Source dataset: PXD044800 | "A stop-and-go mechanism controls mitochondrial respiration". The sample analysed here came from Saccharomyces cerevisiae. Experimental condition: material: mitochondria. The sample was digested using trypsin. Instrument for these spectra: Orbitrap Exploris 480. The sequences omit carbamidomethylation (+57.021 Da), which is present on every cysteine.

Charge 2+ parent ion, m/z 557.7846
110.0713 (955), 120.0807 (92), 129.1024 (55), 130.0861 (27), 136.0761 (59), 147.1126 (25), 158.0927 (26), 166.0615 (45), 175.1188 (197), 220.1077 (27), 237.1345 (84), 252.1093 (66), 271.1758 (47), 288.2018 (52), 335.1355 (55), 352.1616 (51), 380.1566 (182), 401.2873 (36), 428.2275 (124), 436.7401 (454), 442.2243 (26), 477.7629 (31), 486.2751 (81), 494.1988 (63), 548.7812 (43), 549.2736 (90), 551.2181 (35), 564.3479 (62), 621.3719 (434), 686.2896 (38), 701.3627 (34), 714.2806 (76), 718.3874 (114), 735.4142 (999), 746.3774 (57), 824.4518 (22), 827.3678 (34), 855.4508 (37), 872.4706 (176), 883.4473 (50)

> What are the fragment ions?
175.1188 y1 +R, 288.2018 y2 +L, 401.2873 y3 +I, 564.3479 y4 +Y, 621.3719 y5 +G, 735.4142 y6 +N, 872.4706 y7 +H, 436.7401 y7(2+), 486.2751 y8(2+) +V, 380.1566 b3 +[Formyl]-DVH, 494.1988 b4 +N, 551.2181 b5 +G, 714.2806 b6 +Y, 827.3678 b7 +I, 158.0927 y1-NH3, 271.1758 y2-NH3, 718.3874 y6-NH3, 855.4508 y7-NH3, 428.2275 y7-NH3(2+), 477.7629 y8-NH3(2+), 352.1616 a3, 686.2896 a6, 548.7812 parent-H2O(2+), 549.2736 parent-NH3(2+), 237.1345 internal VH, 252.1093 internal HN, 335.1355 internal NGY, 110.0713 Imm-H, 136.0761 Imm-Y

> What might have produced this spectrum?
[Formyl]-DVHNGYILR
Reliability: probable